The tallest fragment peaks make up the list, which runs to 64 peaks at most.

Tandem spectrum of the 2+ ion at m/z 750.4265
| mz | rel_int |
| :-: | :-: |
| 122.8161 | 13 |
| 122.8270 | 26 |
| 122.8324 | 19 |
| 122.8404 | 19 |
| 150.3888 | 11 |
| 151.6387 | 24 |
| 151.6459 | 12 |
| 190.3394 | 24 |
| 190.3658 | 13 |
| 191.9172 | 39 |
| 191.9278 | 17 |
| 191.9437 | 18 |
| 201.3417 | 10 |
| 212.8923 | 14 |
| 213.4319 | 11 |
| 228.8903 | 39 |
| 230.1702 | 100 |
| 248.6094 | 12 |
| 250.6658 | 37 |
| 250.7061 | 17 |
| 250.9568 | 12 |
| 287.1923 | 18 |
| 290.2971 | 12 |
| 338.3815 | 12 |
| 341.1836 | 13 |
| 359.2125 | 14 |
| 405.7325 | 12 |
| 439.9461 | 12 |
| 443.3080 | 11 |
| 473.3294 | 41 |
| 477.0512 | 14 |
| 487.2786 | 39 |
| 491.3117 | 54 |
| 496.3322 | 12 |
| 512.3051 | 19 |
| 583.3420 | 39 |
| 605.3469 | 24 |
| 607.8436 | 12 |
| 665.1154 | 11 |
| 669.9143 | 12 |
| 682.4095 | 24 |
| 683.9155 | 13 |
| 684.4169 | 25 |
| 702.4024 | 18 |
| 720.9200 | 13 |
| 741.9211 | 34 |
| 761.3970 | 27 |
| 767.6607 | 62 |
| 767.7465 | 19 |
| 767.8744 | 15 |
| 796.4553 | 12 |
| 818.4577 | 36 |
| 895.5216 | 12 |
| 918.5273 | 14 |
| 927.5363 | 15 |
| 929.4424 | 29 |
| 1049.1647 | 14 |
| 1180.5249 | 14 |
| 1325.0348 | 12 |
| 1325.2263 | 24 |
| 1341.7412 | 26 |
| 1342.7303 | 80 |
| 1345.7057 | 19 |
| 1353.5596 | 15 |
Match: [TMT6plex]-GPQAVNVNK[TMT6plex]D
Confidence: 0.90
Other possibilities: none
Precursor error: -8.3 ppm
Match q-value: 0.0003
Protein: Cold-shock protein (BWR10_05255, A0A0D6U4B7)
Peak identities:
m/z 230.1702: whole tag
m/z 287.1923: b1
m/z 512.3051: b3
m/z 583.3420: b4
m/z 605.3469: y3
m/z 682.4095: b5
m/z 683.9155: b9++
m/z 741.9211: precursor-NH3++
m/z 796.4553: b6
m/z 818.4577: y5
m/z 895.5216: b7

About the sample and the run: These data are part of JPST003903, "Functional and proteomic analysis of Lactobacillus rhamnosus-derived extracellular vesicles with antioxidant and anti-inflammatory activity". Derived from Lacticaseibacillus rhamnosus. Vesicles lysed in 8 M urea, reduced with DTT, alkylated with iodoacetamide, trypsin digested, C18 desalted, TMT 6-plex labelled and pooled; nano-LC on PepMap C18 50 cm, 180 min gradient, Orbitrap Exploris 480. Conditions of this sample: strain: BS-Pro-8 (KCTC 15876BP); material: bacterial vesicles (extracellular vesicles and cell-derived vesicles, pooled); method: TMT 6-plex, nano-LC C18, Orbitrap Exploris 480; tmt channels: extracellular vesicles and cell-derived vesicles. Protein digestion was performed with trypsin. How were the ions fragmented? By HCD.